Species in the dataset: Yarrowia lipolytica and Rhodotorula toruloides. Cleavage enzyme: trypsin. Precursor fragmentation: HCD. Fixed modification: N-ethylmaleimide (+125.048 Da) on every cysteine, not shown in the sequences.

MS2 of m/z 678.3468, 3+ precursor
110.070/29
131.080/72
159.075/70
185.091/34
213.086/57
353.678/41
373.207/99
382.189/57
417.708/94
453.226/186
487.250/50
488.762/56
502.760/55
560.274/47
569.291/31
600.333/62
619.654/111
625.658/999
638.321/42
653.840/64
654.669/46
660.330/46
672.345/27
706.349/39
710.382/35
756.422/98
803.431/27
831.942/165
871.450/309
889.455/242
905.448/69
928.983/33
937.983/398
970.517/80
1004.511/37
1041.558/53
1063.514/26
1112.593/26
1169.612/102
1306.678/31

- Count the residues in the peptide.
  Residue count: 21.

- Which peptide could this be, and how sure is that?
  ASPDGSVLHGAAVDGVINPEK
Probability correct: 99%

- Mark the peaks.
  625.658 [y19 3+]; 937.983 [y19 2+]; 871.450 [y8]; 889.455 [y18 2+]; 831.942 [y17 2+]; 1169.612 [y12]; 373.207 [y3]; 756.422 [y7]; 970.517 [y9]; 131.080 [a2]; 159.075 [b2]; 653.840 [y13 2+]; 600.333 [y5]; 213.086 [PD internal]; 1041.558 [y10]; 487.250 [y4]; 654.669 [y20 3+]; 710.382 [y14 2+]; 185.091 [SP internal]; 928.983 [y19-H2O 2+]; 1306.678 [y13]; 569.291 [PDGSVL internal]; 110.070 [Imm-H]; 672.345 [parent-H2O 3+]; 803.431 [y16 2+]; 1063.514 [b12]; 1112.593 [y11]